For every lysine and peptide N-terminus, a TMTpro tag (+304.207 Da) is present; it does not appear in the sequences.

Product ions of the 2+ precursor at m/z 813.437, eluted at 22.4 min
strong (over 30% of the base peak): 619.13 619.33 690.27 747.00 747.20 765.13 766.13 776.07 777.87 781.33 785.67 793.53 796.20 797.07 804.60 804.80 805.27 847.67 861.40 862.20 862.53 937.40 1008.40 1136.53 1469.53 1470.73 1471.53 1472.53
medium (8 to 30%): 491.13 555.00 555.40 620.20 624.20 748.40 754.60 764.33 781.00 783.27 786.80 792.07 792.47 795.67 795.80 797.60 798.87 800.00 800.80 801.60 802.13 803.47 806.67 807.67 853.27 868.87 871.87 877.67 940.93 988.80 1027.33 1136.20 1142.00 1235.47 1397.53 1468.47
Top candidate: SVQAGNPGGPGPGGR[Methyl] (0.35)
Fragment assignments: b2+ 491.13; b3+ 619.33; b4+ 690.27; b5+ 747.20; y9+ 765.13; y9+ iso1 766.13; precursor-H2O++ 804.60; b6+ 861.40

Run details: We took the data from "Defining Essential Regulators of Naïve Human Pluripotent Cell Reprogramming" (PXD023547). Sample: Homo sapiens. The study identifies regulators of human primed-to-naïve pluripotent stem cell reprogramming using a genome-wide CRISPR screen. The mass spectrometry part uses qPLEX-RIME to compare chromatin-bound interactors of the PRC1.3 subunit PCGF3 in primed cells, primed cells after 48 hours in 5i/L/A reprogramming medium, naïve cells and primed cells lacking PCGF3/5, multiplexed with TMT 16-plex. Sample details: material: pluripotent stem cell chromatin; extract: anti-PCGF3+5 chromatin immunoprecipitation (RIME). For digestion, trypsin was used. Run on Orbitrap Fusion Lumos, fragmented with CID. Fragment masses are of low resolution, good to about 0.5 m/z.